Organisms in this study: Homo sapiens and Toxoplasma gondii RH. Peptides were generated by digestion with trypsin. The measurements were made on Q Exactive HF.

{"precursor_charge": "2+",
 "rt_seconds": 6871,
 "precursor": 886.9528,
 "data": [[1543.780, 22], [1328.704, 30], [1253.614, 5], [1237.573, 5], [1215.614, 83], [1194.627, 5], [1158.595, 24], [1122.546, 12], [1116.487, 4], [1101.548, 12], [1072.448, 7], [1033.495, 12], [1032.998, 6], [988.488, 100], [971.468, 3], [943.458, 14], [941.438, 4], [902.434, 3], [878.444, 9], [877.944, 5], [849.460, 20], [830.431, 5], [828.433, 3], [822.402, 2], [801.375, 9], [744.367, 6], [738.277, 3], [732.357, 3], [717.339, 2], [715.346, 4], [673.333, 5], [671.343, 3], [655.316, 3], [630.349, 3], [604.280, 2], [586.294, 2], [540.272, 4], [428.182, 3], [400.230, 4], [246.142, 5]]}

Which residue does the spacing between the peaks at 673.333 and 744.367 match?
Measured gap 71.034 versus residue mass 71.037: a match to alanine (A).

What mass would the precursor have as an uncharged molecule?
1771.891 Da = 2 × (m/z − 1.00728).

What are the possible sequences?
QTSQLGGLPFASGEGPAR
Match confidence: near certain

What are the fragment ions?
400.230	y4
428.182	b4-NH3
540.272	b5-H2O
586.294	y6
655.316	b7-NH3
673.333	y7
744.367	y8
877.944	p-H2O++
878.444	p-NH3++
971.468	y10-NH3
988.488	y10
1158.595	y12
1215.614	y13
1328.704	y14
1543.780	y16

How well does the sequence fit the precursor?
Calc. m/z 886.9499, error +3.2 ppm.